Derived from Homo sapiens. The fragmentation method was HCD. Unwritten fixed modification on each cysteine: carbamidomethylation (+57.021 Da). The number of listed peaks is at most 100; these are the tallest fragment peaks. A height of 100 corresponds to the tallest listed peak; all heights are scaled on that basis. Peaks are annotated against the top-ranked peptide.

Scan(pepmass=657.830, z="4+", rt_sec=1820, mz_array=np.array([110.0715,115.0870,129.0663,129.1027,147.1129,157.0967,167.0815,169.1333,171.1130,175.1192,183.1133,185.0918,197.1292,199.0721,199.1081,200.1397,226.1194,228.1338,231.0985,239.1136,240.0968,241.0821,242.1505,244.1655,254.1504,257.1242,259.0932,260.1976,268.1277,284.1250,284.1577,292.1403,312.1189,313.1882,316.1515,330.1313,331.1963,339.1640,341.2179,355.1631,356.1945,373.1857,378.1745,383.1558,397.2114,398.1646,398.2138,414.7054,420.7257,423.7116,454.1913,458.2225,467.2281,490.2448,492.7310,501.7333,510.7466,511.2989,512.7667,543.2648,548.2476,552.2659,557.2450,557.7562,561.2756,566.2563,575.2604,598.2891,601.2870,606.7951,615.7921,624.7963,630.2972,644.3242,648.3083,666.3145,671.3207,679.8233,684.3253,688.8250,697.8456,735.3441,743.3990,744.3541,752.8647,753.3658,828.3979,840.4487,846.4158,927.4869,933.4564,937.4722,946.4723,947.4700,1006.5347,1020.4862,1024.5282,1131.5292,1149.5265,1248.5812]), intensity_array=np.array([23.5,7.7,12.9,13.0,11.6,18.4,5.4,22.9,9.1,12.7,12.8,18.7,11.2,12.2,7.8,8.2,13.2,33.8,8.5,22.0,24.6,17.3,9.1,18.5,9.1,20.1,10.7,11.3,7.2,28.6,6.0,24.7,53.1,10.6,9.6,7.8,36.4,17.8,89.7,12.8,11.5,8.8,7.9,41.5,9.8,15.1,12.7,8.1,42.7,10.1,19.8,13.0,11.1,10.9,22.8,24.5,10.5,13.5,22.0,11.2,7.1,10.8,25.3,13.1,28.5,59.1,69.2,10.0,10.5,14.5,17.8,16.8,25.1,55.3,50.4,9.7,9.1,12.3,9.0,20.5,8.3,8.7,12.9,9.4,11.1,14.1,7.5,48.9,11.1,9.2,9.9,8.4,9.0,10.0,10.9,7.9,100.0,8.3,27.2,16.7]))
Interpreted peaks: 147.11 (y1), 244.17 (y2), 341.22 (y3), 171.11 (y3^2), 644.32 (y6), 743.40 (y7), 840.45 (y8), 420.73 (y8^2), 927.49 (y9), 1024.53 (y10), 512.77 (y10^2), 292.14 (b3), 490.24 (b5), 561.28 (b6), 648.31 (b7), 373.19 (b8^2), 846.42 (b9), 423.71 (b9^2), 933.46 (b10), 467.23 (b10^2), 1020.49 (b11), 510.75 (b11^2), 1149.53 (b12), 575.26 (b12^2), 1248.58 (b13), 624.80 (b13^2), 688.83 (b14^2), 752.86 (b15^2), 129.10 (y1-H2O), 1006.53 (y10-H2O), 543.26 (b6-H2O), 630.30 (b7-H2O), 828.40 (b9-H2O), 414.71 (b9-H2O^2), 458.22 (b10-H2O^2), 501.73 (b11-H2O^2), 566.26 (b12-H2O^2), 615.79 (b13-H2O^2), 679.82 (b14-H2O^2), 744.35 (b15-NH3^2), 157.10 (SP-CO internal), 167.08 (SP-H2O internal), 169.13 (VP-CO internal), 185.09 (SP internal), 197.13 (VP internal), 199.11 (PT internal), 200.14 (VQ-CO internal), 228.13 (VQ internal), 257.12 (QQ internal), 316.15 (SEV internal), 356.19 (VQQ internal), 601.29 (PTSSEV internal), 110.07 (immonium H), 753.37 (b15^2 iso1)
Assignment: PGHPTASPTSSEVQQVPSPVSSEPPK picked at isotope +1
How sure: 0.90
Chemical formula: C113H179N31O41; Calculated monoisotopic mass: 2626.2875 Da; Intensity explained: 64%; Species: Homo sapiens; Measured neutral mass: 2627.291 Da (M+1 peak); Order taken from the database: P1-H3, P4-T5, S21-E23